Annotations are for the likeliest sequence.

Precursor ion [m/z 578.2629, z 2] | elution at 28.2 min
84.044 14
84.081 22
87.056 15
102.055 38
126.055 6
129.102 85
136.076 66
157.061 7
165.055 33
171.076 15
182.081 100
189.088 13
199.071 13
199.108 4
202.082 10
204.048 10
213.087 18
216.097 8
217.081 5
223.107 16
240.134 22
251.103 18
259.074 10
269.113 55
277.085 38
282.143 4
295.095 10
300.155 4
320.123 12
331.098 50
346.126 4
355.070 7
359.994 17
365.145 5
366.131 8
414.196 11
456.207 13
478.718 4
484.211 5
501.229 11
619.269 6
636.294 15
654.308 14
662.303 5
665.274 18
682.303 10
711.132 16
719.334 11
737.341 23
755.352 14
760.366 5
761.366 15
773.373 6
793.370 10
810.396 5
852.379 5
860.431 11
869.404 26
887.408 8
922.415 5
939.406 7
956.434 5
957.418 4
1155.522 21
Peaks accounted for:
mz,ion
182.081,y1
136.076,imm. Y
269.113,y2
102.055,a1
869.404,b8-H2O
84.081,imm. K-NH3
1155.522,precursor
251.103,y2-H2O
665.274,y6-NH3
87.056,imm. N
654.308,b6-H2O
84.044,imm. E-H2O
755.352,b7-H2O
199.071,b2-H2O
456.207,b4-H2O
189.088,a2
414.196,int PTTN
501.229,int PTTNS
793.370,y7-NH3
682.303,y6
202.082,int NS
887.408,b8
216.097,int TN
366.131,y3-NH3
773.373,b7
484.211,y4
956.434,b9-H2O
922.415,y8-NH3
365.145,y3-H2O
217.081,b2
810.396,y7
957.418,b9-NH3
478.718,b9-H2O++
199.108,int PT
346.126,b3
300.155,int PTT
282.143,int PTT-H2O
Matches: {"ESEKPTTNSY": "high"}
Mods: none | Monoisotopic mass: 1154.5091 Da | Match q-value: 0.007 | Species: Homo sapiens | Neutral mass: 1154.511 Da | Residues whose order the peaks leave open: E1-S2, P5-T6

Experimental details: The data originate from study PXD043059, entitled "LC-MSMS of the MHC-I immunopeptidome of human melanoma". The sample derives from Homo sapiens. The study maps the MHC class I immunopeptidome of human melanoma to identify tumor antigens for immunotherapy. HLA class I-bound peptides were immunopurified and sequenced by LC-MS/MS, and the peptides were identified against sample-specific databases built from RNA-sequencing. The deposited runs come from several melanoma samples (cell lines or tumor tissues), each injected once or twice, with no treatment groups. Sample details: extract: MHC class I immunoprecipitated peptides. No protease was used to prepare these peptides. What were the spectra measured on? orbitrap.